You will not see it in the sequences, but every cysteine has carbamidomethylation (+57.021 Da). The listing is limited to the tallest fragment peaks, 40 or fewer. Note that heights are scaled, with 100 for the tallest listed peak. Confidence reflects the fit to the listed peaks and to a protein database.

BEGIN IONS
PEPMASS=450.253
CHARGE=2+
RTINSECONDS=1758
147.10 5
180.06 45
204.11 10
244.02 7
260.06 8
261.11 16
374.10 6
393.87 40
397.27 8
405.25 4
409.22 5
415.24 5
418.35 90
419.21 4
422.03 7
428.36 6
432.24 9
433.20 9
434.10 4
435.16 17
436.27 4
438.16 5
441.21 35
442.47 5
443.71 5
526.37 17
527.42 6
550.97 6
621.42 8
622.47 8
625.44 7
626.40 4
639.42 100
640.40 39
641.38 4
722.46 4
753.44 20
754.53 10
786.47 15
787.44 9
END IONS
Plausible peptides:
- IM[Oxidation]LEHIK, 99%
Modified residues: oxidation on M2
Chemical formula: C40H70N10O11S
Intensity explained: 49%
Cleavages seen: 6 of 6
Source protein: Adenosylhomocysteinase (ahcY, P9WGV3)
Taxon: Mycobacterium tuberculosis
Cleavage: one end was not made by the enzyme
Ion assignments:
639.42,y5
393.87,y6(2+)
441.21,precursor-H2O(2+)
753.44,b6
526.37,y4
261.11,b2
786.47,y6
754.53,b6 iso1
787.44,y6 iso1
260.06,y2
621.42,y5-H2O
397.27,y3
374.10,b3
527.42,y4 iso1
147.10,y1

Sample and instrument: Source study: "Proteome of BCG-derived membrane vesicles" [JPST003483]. Sample: Mycobacterium tuberculosis variant bovis BCG. Experimental condition: strain: BCG; material: membrane vesicles; extract: SDS-PAGE in-gel tryptic digest. Digestion of the proteins employed trypsin. The mass spectrometer used for acquisition was LTQ Orbitrap Velos Pro. The fragment scans are low resolution (about ±0.5 m/z).